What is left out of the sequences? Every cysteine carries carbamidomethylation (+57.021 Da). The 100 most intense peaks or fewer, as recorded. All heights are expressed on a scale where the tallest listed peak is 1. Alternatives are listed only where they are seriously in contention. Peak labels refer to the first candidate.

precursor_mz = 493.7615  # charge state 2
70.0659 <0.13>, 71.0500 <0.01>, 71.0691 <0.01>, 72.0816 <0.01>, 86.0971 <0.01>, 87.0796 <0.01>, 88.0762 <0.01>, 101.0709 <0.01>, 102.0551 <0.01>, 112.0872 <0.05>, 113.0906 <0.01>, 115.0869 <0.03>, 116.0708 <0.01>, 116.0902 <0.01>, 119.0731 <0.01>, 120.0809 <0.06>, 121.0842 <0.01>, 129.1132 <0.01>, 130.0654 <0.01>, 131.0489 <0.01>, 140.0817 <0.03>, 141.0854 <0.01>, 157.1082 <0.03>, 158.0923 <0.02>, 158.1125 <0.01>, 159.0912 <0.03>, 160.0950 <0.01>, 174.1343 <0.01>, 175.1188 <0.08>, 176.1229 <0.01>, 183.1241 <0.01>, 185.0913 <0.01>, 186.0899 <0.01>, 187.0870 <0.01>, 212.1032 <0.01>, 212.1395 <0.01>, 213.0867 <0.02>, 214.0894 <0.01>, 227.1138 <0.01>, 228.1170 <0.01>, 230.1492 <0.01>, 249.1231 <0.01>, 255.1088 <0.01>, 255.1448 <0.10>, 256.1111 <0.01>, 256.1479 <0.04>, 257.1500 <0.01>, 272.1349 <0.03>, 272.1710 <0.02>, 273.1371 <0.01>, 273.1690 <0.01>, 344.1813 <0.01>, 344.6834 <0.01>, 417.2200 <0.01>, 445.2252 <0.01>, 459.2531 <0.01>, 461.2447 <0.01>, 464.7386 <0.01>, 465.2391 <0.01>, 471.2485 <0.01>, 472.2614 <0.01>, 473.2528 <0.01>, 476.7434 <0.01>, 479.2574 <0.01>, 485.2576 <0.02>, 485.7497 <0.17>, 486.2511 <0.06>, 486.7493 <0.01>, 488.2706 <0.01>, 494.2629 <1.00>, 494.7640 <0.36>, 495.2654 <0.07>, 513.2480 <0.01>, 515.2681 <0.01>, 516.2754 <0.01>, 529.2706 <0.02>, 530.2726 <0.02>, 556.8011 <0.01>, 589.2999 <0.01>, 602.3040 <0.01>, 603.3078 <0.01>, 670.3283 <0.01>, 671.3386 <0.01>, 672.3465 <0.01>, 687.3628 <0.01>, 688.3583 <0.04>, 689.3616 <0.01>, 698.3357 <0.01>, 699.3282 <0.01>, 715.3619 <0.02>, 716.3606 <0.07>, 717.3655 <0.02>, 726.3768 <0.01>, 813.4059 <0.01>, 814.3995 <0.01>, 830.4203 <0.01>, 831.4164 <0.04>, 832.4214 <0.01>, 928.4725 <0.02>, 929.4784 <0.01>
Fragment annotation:
175.1188  y1
272.1710  y2
515.2681  y4
602.3040  y5
830.4203  y7
272.1349  b2
529.2706  b5
715.3619  b6
157.1082  y1-H2O
158.0923  y1-NH3
255.1448  y2-NH3
255.1088  b2-NH3
698.3357  b6-NH3
129.1132  a1
70.0659  Imm-P
86.0971  Imm-L/I
112.0872  Imm-R-NH3
159.0912  Imm-W
71.0691  Imm-P+i
113.0906  Imm-R-NH3+i
158.1125  y1-H2O+i
160.0950  Imm-W+i
176.1229  y1+i
256.1111  b2-NH3+i
256.1479  y2-NH3+i
257.1500  y2-NH3+2i
273.1371  b2+i
Peptide matches:
- RDLSGWPR (very strong, 99%)
Formula: C43H67N15O12; Precursor error: -0.9 ppm; Explained intensity: 22%; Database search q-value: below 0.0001; From protein: Soluble lytic murein transglycosylase SdpA (sdpA, A0A0H3C7P1); Location: 112-119; Observed mass: 985.508 Da

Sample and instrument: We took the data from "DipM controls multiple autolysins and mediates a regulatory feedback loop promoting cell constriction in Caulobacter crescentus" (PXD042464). Sampled organism(s): Caulobacter vibrioides. Experimental condition: strain: NA1000 derivative; material: cells; extract: anti-FLAG co-immunoprecipitation after formaldehyde crosslinking. Proteins were proteolysed with trypsin. Spectra were acquired by HCD fragmentation; the instrument was Q Exactive Plus.